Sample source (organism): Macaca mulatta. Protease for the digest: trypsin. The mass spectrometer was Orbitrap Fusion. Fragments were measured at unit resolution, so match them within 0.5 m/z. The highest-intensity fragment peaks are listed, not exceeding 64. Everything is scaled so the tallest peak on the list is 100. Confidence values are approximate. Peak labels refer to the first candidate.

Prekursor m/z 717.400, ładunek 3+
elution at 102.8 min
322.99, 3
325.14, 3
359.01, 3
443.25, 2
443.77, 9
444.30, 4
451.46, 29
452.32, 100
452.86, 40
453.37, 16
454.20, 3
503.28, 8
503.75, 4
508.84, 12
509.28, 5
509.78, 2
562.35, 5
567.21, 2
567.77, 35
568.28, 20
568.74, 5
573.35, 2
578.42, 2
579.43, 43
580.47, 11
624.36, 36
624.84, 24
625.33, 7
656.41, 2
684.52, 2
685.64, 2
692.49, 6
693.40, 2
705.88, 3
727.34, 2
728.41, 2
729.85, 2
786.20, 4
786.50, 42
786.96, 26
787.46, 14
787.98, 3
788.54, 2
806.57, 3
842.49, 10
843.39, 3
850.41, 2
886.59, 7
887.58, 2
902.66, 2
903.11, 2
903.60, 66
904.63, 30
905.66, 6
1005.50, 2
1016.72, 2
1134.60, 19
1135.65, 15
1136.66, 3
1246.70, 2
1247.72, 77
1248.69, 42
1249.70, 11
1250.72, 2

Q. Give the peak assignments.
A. 451.46 -> y1 +K(tmtpro) | 579.43 -> y2 +Q | 692.49 -> y3 +L | 806.57 -> y4 +N | 903.60 -> y5 +P | 452.32 -> y5(2+) | 1016.72 -> y6 +I | 508.84 -> y6(2+) | 509.28 -> b2 +(tmtpro)-GF | 656.41 -> b3 +F | 727.34 -> b4 +A | 842.49 -> b5 +D | 1005.50 -> b6 +Y | 503.28 -> b6(2+) | 1134.60 -> b7 +E | 567.77 -> b7(2+) | 1247.72 -> b8 +I | 624.36 -> b8(2+) | 786.50 -> b11(2+) +PNL | 850.41 -> b12(2+) +Q | 562.35 -> y2-NH3 | 580.47 -> y2+i | 693.40 -> y3+i | 843.39 -> b5+i | 904.63 -> y5+i | 1135.65 -> b7+i | 1248.69 -> b8+i

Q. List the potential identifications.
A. (tmtpro)-GFFADYEIPNLQK(tmtpro), secure

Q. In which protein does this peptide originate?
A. ADP-ribosyl cyclase/cyclic ADP-ribose hydrolase (BST1, F6QEZ3), residues 201 to 213.

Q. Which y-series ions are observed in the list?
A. y1, y2, y3, y4, y5 and y6.

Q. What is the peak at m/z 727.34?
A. m/z 727.34 = b4; the first 4 residues (GFFA), charge 1+.

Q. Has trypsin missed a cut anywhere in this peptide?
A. No site was missed.